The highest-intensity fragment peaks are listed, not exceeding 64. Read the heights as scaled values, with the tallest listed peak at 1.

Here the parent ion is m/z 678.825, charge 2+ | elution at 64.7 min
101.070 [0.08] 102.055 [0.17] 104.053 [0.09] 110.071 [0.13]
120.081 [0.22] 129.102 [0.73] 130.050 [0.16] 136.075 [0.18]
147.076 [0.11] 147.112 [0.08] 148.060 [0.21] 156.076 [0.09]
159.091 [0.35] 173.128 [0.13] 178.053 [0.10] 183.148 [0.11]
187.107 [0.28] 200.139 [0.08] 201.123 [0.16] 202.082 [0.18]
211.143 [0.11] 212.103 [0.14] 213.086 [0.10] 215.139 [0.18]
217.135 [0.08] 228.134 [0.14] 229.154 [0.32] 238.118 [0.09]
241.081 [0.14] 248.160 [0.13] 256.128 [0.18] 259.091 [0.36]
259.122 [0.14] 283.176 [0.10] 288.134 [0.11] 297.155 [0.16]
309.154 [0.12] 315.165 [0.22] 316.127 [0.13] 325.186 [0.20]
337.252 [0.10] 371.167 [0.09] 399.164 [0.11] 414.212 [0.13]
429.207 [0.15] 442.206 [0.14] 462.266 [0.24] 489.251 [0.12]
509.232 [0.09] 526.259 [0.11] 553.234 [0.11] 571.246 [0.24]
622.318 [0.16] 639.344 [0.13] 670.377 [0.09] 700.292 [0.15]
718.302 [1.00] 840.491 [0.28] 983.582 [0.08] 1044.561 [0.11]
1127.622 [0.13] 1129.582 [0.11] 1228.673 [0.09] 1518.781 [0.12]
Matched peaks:
| m/z | ion |
|---|---|
| 148.060 | y1 |
| 718.302 | y6 |
| 202.082 | b2 |
| 315.165 | b3 |
| 429.207 | b4 |
| 526.259 | b5 |
| 639.344 | b6 |
| 130.050 | y1-H2O |
| 259.091 | y2-H2O |
| 700.292 | y6-H2O |
| 297.155 | b3-H2O |
| 509.232 | b5-NH3 |
| 622.318 | b6-NH3 |
| 238.118 | int PGT-H2O |
| 256.128 | int PGT |
| 325.186 | int INP |
| 442.206 | int PGTW |
| 571.246 | int PGTWE |
| 102.055 | imm E |
| 159.091 | imm W |
Sequence: NSINPLPGTWEE
Match confidence: 99%
Calculated monoisotopic mass: 1355.6357 Da | Cleavages seen: 6 of 11 | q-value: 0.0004 | Source protein: Sulfotransferase 1B1 (Sult1b1, Q9QWG7) | Position in protein: 147-158 | Organism: Mus musculus | Stretches of unproven order: N1-S2, P7-E11

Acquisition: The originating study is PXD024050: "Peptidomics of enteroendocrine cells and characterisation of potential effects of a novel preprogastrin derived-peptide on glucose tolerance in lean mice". Source species: Mus musculus. These peptides were analyzed without prior protease digestion. Mass spectrometer: Q Exactive.